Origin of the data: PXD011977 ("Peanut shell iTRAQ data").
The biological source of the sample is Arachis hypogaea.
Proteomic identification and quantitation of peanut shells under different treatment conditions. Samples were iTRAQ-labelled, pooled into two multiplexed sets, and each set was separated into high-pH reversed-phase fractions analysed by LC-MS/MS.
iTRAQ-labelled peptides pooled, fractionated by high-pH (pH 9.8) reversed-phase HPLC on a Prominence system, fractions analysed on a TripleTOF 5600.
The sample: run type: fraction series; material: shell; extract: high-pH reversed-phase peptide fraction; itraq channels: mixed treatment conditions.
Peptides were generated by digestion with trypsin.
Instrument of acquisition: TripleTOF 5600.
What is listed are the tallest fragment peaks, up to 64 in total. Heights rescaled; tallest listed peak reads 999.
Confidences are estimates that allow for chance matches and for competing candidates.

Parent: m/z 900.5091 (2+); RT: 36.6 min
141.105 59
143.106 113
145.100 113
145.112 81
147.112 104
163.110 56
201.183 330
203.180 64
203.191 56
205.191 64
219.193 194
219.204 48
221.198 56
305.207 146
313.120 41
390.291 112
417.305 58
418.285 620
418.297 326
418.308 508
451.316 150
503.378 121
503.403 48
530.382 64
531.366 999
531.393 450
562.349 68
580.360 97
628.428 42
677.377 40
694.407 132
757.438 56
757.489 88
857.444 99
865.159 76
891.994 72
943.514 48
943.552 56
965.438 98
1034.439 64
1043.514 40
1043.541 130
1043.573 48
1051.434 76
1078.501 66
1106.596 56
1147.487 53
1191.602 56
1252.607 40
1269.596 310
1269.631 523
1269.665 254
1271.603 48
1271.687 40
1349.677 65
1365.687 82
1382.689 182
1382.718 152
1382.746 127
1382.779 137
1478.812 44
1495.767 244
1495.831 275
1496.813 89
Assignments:
451.32 → y1
580.36 → y2
694.41 → y3
1043.54 → y5
1269.63 → y7
1382.72 → y8
418.30 → b1
628.43 → b3
757.49 → b4
943.55 → b5
1349.68 → b8
562.35 → y2-18
677.38 → y3-17
1252.61 → y7-17
1365.69 → y8-17
503.38 → a2
891.99 → parent-17(2+)
Shortlist:
* (+304.21)-LLPEWYNEK(+304.21) (prob. 99%)
Calculated monoisotopic mass: 1799.0079 Da
Error: -2.4 ppm
Bond coverage: 8 of 8
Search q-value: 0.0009
Precursor neutral mass: 1799.004 Da
Order not shown by the fragments: none